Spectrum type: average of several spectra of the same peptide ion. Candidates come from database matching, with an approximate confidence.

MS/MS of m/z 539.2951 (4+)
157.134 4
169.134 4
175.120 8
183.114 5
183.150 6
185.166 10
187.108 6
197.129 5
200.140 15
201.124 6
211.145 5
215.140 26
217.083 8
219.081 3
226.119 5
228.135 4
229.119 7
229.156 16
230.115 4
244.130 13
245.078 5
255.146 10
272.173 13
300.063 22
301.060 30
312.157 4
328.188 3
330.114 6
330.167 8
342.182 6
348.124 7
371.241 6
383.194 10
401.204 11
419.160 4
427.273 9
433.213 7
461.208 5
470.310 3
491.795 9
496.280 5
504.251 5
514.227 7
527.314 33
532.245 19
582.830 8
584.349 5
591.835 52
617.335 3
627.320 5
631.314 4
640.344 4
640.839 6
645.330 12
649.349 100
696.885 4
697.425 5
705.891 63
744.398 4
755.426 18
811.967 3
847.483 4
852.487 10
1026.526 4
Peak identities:
y11^2+: 649.349
y12^2+: 705.891
y10^2+: 591.835
y9^2+: 527.314
b5: 532.245
y13^2+: 755.426
int LN-28: 200.140
y2: 272.173
b6: 645.330
int SEIA: 401.204
y2-17: 255.146
y7^2+: 427.273
y8^2+: 491.795
y1: 175.120
y10-18^2+: 582.830
int SE: 217.083
int SEI: 330.167
a4: 433.213
int LD: 229.119
b3: 348.124
int LD-28: 201.124
y11-17^2+: 640.839
y3: 371.241
b3-18: 330.114
b4: 461.208
y5: 584.349
int DE: 245.078
int VP: 197.129
b6-18: 627.320
a5: 504.251
y11-18^2+: 640.344
y12-18^2+: 696.885
y15^2+: 847.483
int VP-28: 169.134
int LN: 228.135
b7: 744.398
int SEI-18: 312.157
y14^2+: 811.967
int VLD: 328.188
y4: 470.310
a6: 617.335
b2: 219.081
Call: MSEIAIVLDEAERLNVVPR (prob. 99%)
Modified residues: none | Molecular formula: C93H160N26O30S | Bond coverage: 16 of 18 | From protein: Biosynthetic arginine decarboxylase (speA, P21170) | Protein's organism: Escherichia coli | Order not shown by the fragments: M1-S2, R13-L14

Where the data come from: Material from Escherichia coli was analysed. MS2 fragmentation method: HCD.